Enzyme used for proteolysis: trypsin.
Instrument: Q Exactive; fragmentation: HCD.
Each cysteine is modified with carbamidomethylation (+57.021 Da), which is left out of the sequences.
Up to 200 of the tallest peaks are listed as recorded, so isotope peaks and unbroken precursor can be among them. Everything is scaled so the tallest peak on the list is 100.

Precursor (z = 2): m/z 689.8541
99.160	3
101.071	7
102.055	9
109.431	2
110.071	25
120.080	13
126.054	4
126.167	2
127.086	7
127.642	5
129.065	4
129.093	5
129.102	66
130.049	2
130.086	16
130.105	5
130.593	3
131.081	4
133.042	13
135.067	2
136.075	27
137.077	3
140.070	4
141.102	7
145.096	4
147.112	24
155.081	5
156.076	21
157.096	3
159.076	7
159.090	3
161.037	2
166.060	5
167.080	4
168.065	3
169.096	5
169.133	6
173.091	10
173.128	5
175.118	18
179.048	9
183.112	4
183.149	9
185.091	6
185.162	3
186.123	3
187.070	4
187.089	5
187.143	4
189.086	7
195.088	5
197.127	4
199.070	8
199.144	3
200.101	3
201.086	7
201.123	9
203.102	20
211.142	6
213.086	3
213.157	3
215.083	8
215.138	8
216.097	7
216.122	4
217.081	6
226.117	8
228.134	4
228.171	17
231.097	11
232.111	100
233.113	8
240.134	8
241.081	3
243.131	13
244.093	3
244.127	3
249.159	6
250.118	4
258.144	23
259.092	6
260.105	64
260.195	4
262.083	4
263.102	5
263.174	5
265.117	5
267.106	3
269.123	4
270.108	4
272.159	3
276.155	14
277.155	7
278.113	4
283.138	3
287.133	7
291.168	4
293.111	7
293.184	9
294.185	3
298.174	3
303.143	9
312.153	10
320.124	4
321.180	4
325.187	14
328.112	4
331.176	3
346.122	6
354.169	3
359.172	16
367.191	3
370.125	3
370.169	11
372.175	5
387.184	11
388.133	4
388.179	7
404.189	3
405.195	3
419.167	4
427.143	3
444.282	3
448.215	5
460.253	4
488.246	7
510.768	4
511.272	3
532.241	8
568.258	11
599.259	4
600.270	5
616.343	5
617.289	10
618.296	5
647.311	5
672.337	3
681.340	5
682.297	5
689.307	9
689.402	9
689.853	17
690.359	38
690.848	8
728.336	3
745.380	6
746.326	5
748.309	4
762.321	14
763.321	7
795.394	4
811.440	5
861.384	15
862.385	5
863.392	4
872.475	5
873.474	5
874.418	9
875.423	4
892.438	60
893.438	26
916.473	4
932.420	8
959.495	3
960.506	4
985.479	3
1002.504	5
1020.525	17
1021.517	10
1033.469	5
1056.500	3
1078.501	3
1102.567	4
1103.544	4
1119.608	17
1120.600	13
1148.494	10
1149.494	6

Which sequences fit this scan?
CVVKPLNYEEK
Certainty: 99%

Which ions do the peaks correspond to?
  102.055 imm. E
  129.102 y1-H2O
  130.086 y1-NH3
  130.105 y1-H2O M+1
  133.042 a1
  136.075 imm. Y
  137.077 imm. Y M+1
  147.112 y1
  232.111 a2
  233.113 a2 M+1
  258.144 y2-H2O
  260.105 b2
  276.155 y2
  325.187 internal PLN
  331.176 a3
  359.172 b3
  387.184 y3-H2O
  488.246 internal PLNY
  510.768 y8²⁺
  511.272 y8²⁺ M+1
  568.258 y4
  617.289 internal PLNYE
  618.296 internal PLNYE M+1
  681.340 prec-NH3²⁺
  682.297 y5
  689.853 prec²⁺
  795.394 y6
  811.440 b7
  874.418 y7-H2O
  875.423 y7-H2O M+1
  892.438 y7
  893.438 y7 M+1
  1002.504 y8-H2O
  1020.525 y8
  1102.567 y9-NH3
  1103.544 b9
  1119.608 y9

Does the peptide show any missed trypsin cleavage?
The peptide contains none.

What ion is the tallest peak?
The ion observed at m/z 232.111 is a2. It represents the first 2 residues (CV), charge 1+, minus CO.

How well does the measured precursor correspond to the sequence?
The calculated m/z equals 689.8554; accordingly, the error equals -1.9 ppm.

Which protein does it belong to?
Desmocollin-2 (DSC2, Q02487), residues 418 to 428.